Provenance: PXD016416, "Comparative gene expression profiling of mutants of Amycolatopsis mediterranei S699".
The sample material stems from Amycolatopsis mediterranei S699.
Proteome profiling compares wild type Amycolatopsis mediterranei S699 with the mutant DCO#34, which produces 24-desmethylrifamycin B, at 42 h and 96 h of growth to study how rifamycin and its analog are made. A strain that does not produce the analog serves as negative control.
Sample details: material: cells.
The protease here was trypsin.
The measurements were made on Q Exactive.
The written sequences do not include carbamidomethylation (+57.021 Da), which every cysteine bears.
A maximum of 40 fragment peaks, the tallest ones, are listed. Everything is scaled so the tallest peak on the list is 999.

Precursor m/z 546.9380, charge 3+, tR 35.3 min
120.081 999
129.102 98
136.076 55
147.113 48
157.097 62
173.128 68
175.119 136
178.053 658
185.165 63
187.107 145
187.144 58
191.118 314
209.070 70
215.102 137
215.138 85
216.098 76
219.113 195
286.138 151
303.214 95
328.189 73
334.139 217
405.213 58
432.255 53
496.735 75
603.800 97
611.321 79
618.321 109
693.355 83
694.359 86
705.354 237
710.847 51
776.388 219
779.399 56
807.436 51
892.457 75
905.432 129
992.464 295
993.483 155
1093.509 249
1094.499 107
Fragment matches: imm. F (120.081); y(1) (175.119); internal-DV-CO (187.107); internal-LT-CO (187.144); a(2) (191.118); internal-DV (215.102); internal-LT (215.138); b(2) (219.113); internal-ADV (286.138); y(2) (303.214); internal-DVL (328.189); b(3) (334.139); y(3) (432.255); y(9)++ (496.735); y(11)++ (603.800); y(5) (618.321); y(6) (705.354); y(13)++ (710.847); y(7) (776.388); y(8) (905.432); y(9) (992.464); y(10) (1093.509)
Candidate: FADVLTSEASADEKR
Estimated confidence: 99%
PTMs: none
Formula: C69H111N19O27
Calculated mass: 1637.7897 Da
Stretches of unproven order: F1-A2, A11-D12